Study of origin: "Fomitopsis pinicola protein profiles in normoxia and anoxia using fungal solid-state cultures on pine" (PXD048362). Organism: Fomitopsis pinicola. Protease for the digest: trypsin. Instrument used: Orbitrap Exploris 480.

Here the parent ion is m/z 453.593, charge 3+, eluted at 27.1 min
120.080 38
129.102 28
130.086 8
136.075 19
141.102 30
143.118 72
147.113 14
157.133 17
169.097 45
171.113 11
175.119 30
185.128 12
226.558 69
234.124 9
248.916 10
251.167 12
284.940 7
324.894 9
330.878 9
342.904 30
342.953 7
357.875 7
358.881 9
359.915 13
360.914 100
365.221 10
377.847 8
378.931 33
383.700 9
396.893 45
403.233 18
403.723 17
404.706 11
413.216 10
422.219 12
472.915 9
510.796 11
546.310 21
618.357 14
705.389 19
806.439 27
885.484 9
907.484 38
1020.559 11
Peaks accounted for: 143.118: a2; 171.113: b2; 175.119: y1; 396.893: y11 3+; 403.233: y3; 403.723: y7 2+; 510.796: y9 2+; 546.310: y10 2+; 618.357: y5; 705.389: y6; 806.439: y7; 907.484: y8; 1020.559: y9
Likeliest peptide: GIPAITTSSKVER
Match probability: 0.99
Mods: none; Molecular formula: C58H103N17O20; Backbone bonds with an ion: 9 of 12; Source protein: NADP-dependent oxidoreductase domain-containing protein (FOMPIDRAFT_1024563, S8DZX5); Location: 236-248; Precursor neutral mass: 1357.757 Da